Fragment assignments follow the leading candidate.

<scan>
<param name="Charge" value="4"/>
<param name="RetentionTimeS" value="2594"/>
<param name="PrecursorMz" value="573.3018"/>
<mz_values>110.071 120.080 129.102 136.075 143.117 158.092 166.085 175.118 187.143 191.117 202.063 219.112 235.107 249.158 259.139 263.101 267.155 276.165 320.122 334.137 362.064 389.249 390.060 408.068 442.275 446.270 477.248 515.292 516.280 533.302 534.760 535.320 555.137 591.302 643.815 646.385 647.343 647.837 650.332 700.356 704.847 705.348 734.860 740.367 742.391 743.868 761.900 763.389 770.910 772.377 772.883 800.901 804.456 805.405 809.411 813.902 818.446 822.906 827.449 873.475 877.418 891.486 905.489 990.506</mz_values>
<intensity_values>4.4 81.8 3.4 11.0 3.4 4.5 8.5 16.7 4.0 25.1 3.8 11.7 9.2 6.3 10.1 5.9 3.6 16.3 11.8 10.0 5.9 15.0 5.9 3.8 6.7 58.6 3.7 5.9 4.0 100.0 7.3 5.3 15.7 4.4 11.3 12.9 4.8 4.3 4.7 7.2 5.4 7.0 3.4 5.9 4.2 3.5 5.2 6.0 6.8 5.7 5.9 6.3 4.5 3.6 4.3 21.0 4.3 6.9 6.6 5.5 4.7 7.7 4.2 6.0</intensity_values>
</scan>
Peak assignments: y1 +R (175.12); y2 +T (276.17); y3 +L (389.25); y4 +G (446.27); y5 +S (533.30); y5++ (267.16); y6 +L (646.39); y8 +GT (804.46); y9 +S (891.49); y14++ (770.91); y15++ +L (827.45); y17++ +GV (905.49); b2 +FA (219.11); b3 +D (334.14); b11++ (643.82); b12++ +L (700.36); b13++ +S (743.87); b14++ +G (772.38); b15++ +T (822.91); y1-NH3 (158.09); y2-NH3 (259.14); y5-H2O (515.29); y5-NH3 (516.28); y9-H2O (873.48); y14-H2O++ (761.90); y15-H2O++ (818.45); b13-H2O++ (734.86); b15-H2O++ (813.90); a2 (191.12); internal DF-CO (235.11); internal DF (263.10); internal DFG (320.12); Imm-H (110.07); Imm-F (120.08); b14++ M+1 (772.88)
Call: FADFGVLHRNELSGTLSGLTR - high
PTMs: none | Formula: C101H160N30O31 | Mass error: -3.7 ppm | Matched intensity: 76% | Bond coverage: 15 of 20 | Protein match: Threonine--tRNA ligase 2, cytoplasmic (TARS3, A2RTX5) | Protein positions: 513-533 | Observed mass: 2289.178 Da | Order not shown by the fragments: F1-A2, G5-V6, H8-E11

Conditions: The sample was obtained from Homo sapiens. The protease here was trypsin. Fragmentation: HCD.